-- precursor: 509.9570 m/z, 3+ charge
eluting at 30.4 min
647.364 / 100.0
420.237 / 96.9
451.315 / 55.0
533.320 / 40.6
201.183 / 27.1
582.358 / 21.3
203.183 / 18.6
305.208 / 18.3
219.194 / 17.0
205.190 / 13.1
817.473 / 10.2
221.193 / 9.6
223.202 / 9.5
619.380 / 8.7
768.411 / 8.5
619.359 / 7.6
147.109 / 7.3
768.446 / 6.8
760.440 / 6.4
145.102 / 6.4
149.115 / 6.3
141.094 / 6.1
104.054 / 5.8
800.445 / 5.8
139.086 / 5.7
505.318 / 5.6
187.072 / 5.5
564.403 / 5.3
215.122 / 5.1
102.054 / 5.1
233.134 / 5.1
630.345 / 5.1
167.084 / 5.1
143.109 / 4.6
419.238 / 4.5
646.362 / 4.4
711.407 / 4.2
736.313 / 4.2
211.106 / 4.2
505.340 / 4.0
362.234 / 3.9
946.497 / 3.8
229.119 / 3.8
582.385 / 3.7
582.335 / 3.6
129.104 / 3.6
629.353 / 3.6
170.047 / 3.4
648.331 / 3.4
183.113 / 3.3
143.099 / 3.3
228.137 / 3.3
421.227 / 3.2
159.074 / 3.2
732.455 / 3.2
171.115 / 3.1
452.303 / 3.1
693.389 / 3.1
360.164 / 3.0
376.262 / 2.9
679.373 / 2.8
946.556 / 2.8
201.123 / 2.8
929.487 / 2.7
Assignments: 647.36 [b3]; 420.24 [b1]; 451.32 [y1]; 533.32 [b2]; 582.36 [y2]; 305.21 [cleaved tag]; 817.47 [b5]; 619.38 [a3]; 768.41 [y4]; 760.44 [b4]; 104.05 [Imm-M]; 800.45 [b5-NH3]; 505.32 [a2]; 102.05 [Imm-E]; 630.35 [b3-NH3]; 711.41 [y3]; 946.50 [b6]; 629.35 [b3-H2O]; 732.46 [a4]; 693.39 [y3-H2O]; 929.49 [b6-NH3]
Leading candidate: (+304.21)-DLNLGEMK(+304.21) (0.99)
Modifications: an iTRAQ 8-plex tag on the N-terminus and an iTRAQ 8-plex tag on K8 | Chemical formula: C52[13C]14H114N16[15N]2O20S | Calculated monoisotopic mass: 1526.8588 Da | Share of listed intensity explained: 62% | Cleavages seen: 7 of 7 | Observed mass: 1526.849 Da | Order taken from the database: none

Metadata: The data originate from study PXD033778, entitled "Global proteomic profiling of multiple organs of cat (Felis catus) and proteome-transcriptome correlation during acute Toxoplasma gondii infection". Source organism: Felis catus. Conditions of this sample: time: 7 days post-infection. Digestion protease: trypsin. Note that the instrument was TripleTOF 5600.